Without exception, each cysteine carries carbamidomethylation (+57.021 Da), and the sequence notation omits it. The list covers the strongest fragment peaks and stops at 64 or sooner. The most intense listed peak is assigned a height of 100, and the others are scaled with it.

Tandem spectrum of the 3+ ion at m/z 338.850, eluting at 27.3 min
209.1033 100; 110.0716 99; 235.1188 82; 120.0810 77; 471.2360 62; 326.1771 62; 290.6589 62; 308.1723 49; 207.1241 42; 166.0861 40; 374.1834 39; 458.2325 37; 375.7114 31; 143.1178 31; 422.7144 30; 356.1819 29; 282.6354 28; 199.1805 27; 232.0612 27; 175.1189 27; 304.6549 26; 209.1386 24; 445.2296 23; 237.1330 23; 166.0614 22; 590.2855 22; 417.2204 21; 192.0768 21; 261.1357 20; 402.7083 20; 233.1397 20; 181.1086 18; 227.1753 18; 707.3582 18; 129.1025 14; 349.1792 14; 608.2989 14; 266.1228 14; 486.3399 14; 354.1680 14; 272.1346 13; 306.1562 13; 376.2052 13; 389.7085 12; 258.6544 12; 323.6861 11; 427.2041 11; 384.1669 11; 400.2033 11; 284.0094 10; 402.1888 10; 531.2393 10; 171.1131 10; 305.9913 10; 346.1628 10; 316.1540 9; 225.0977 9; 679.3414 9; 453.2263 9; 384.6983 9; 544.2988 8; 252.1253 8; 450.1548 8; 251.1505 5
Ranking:
1. VAHVHPHAF (strong)
Elemental formula: C48H67N15O10
Cleavages seen: 8 of 8
Observed mass: 1013.528 Da
Order not shown by the fragments: none
Peaks accounted for: 110.07 imm(H), 120.08 imm(F), 471.24 y4+, 308.17 b3+, 166.09 y1+, 374.18 y3+, 458.23 y8++, 143.12 a2+, 422.71 y7++, 304.65 y5++, 445.23 int. AHVH, 707.36 y6+, 608.30 y5+, 306.16 int. PHA, 389.71 b7++, 171.11 b2+, 453.23 y4-H2O+, 544.30 b5+

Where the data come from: The biological source of the sample is Homo sapiens. MS2 fragmentation method: HCD.